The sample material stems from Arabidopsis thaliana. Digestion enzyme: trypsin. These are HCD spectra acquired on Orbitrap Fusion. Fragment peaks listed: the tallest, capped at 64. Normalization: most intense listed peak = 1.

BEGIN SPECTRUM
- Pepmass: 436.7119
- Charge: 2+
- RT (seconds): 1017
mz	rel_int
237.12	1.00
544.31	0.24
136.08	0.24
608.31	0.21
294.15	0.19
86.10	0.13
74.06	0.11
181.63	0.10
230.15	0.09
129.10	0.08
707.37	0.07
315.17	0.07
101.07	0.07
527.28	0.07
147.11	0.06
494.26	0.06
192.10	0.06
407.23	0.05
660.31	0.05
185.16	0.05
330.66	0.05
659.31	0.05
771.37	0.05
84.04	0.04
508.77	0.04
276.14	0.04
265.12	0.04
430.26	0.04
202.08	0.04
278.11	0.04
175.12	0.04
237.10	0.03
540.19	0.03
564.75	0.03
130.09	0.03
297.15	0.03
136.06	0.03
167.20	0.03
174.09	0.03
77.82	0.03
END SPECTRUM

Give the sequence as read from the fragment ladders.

The precursor m/z of 436.7119 at charge 2+ translates to a neutral mass of 871.409 Da.

From the C-terminus, the y series, with water plus one proton (19.018) as its origin:
y1 147.11: +128.09 = K
y2 294.15: +147.04 = M(+15.99)
y3 407.23: +113.08 = L/I
y4 494.26: +87.03 = S
y5 608.31: +114.05 = N
y6 771.37: +163.06 = Y
The last y ion falls 101.05 short of MH+, which corresponds to T

The matched peptide reads TYNSIM(ox)K and has a calculated mass of 871.411 Da. The masses do not tell L from I, so that choice is not read from the ladders.

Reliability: 99%
Annotation:
m/z 147.11: y1 +K
m/z 294.15: y2 +M(ox)
m/z 407.23: y3 +I
m/z 494.26: y4 +S
m/z 608.31: y5 +N
m/z 771.37: y6 +Y
m/z 265.12: b2 +TY
m/z 129.10: y1-18
m/z 130.09: y1-17
m/z 230.15: y2-64
m/z 276.14: y2-18
m/z 544.31: y5-64
m/z 707.37: y6-64
m/z 74.06: a1
m/z 237.12: a2
m/z 202.08: internal NS
m/z 278.11: internal YN
m/z 297.15: internal NSI-18
m/z 315.17: internal NSI
m/z 86.10: immonium L/I
m/z 136.08: immonium Y